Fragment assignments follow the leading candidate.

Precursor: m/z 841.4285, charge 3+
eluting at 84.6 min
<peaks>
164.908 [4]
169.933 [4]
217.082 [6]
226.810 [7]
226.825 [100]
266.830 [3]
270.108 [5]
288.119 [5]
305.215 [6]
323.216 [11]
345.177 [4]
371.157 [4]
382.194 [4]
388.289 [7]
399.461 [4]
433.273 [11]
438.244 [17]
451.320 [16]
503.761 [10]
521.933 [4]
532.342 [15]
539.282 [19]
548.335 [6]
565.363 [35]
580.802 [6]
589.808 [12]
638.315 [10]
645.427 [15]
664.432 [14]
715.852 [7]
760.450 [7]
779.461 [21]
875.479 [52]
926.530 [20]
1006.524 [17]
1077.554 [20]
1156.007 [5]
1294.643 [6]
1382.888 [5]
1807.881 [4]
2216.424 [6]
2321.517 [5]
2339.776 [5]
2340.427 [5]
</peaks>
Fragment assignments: int. TD at 217.082 | int. ATD-H2O at 270.108 | int. ATD at 288.119 | whole tag at 305.215 | b1 at 433.273 | y1 at 451.320 | b2 at 532.342 | y2-NH3 at 548.335 | y2 at 565.363 | b3 at 645.427 | y3 at 664.432 | b4 at 760.450 | y4 at 779.461 | b5 at 875.479 | y5 at 926.530 | b6 at 1006.524 | b7 at 1077.554
Ranking: {"(+304.21)-QVIDDMATDATMFDVNK(+304.21)": "99%"}
Calculated monoisotopic mass: 2521.2690 Da | Precursor error: -2.1 ppm | Bond coverage: 12 of 16 | Neutral mass: 2521.264 Da

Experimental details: Cleaved with trypsin. For these measurements the instrument was Orbitrap Fusion Lumos.